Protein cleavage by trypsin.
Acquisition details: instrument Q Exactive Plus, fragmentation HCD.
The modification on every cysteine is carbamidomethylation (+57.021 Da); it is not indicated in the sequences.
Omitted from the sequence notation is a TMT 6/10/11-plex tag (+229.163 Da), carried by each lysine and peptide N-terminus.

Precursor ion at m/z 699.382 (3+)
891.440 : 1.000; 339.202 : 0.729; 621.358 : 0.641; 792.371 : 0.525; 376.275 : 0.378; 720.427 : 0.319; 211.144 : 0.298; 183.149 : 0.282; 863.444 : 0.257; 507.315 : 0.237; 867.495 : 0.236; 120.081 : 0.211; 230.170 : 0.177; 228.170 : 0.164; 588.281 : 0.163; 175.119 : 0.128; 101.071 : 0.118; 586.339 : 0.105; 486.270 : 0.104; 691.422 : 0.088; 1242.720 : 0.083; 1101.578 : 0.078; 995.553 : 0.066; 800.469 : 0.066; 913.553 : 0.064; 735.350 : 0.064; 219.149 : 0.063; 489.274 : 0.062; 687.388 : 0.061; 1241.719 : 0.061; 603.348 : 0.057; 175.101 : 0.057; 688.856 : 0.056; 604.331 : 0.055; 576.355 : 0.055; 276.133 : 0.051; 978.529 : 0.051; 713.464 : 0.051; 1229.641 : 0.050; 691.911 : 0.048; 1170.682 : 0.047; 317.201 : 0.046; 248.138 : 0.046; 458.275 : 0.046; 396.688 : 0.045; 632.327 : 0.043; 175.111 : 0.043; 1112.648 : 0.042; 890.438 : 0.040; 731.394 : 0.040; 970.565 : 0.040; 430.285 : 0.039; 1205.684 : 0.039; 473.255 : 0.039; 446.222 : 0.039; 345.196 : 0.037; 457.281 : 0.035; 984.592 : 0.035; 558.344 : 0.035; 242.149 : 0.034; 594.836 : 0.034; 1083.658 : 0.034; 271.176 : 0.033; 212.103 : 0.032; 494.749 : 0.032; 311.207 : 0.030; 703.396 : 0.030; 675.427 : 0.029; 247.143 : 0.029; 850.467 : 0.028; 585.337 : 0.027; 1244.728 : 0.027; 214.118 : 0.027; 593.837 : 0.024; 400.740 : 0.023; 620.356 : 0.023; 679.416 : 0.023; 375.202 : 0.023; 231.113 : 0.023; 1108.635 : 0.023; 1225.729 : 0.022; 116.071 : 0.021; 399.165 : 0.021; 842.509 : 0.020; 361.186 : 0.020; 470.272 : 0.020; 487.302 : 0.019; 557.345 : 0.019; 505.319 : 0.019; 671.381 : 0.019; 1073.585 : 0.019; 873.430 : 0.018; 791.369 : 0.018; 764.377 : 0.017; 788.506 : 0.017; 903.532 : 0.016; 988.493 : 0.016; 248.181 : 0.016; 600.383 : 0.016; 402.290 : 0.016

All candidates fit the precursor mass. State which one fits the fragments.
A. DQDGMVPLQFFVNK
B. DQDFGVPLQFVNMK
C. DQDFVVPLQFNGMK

Choose B, DQDFGVPLQFVNMK. Matched b and y ions per candidate: 4 for A, 18 for B and 6 for C.

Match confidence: almost certain, 99%
Marked peaks: y1 +K 376.28, y2 +M 507.32, y3 +N 621.36, y4 +V 720.43, y5 +F 867.50, y6 +Q 995.55, y7 +L 1108.64, y8 +P 1205.68, y8^2+ 603.35, b1 +D 345.20, b2 +Q 473.26, b3 +D 588.28, b4 +F 735.35, b5 +G 792.37, b6 +V 891.44, b7 +P 988.49, b8 +L 1101.58, b9 +Q 1229.64, y3-17 604.33, y4-17 703.40, y5-17 850.47, y6-17 978.53, y8-17^2+ 594.84, b6-18 873.43, a1 317.20, a5 764.38, a6 863.44, a8 1073.59, int(PL-28) 183.15, int(PL) 211.14, int(VN) 214.12, int(FV-28) 219.15, int(LQ) 242.15, int(FV) 247.14, int(QF-28) 248.14, int(QF) 276.13, int(PLQ) 339.20, int(FVN) 361.19, int(QFV) 375.20, int(PLQF) 486.27, int(PLQFV) 585.34, imm. Q 101.07, imm. F 120.08, intact tag 230.17